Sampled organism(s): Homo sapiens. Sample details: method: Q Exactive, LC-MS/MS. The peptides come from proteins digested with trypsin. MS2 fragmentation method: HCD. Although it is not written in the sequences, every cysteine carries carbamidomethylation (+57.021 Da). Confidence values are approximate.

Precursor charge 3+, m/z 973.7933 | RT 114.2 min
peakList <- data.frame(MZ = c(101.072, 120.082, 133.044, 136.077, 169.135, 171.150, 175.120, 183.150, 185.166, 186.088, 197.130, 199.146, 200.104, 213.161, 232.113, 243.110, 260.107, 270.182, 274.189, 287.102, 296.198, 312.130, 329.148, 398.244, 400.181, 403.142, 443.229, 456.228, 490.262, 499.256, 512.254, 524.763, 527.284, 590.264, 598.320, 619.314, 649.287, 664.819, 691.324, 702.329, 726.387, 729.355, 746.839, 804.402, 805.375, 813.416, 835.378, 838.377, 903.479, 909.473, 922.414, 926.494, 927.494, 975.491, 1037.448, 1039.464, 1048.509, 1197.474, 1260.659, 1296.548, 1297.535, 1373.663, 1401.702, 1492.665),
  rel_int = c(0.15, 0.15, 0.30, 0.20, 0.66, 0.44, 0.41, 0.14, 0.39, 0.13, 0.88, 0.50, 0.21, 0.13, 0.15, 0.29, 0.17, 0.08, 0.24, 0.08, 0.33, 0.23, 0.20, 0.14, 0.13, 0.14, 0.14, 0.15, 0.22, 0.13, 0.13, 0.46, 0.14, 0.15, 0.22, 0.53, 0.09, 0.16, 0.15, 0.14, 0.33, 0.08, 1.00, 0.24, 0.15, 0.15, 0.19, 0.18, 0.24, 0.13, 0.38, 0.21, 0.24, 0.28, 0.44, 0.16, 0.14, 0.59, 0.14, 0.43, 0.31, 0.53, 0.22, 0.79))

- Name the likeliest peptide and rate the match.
    VVAQEAQSLGGQCVPVVCDSSQ(+0.98)ESEVR - 99%

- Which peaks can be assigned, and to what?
  101.072 → imm. Q
133.044 → imm. C(cam)
169.135 → VP-CO internal
171.150 → a2
175.120 → y1
186.088 → GQ internal
197.130 → VP internal
199.146 → b2
200.104 → AQ internal
232.113 → CV-CO internal
243.110 → GGQ internal
260.107 → CV internal
270.182 → b3
274.189 → y2
296.198 → VPV internal
329.148 → AQE internal
398.244 → b4
403.142 → GGQC internal
456.228 → CVPV internal
490.262 → y4
527.284 → b5
598.320 → b6
619.314 → y5
726.387 → b7
746.839 → y13²⁺
813.416 → b8
835.378 → y7
909.473 → b9-NH3
922.414 → y8
926.494 → b9
927.494 → b9 iso1
1037.448 → y9
1197.474 → y10
1296.548 → y11
1492.665 → y13

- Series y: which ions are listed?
  y1, y2, y4, y5, y7, y8, y9, y10, y11 and y13.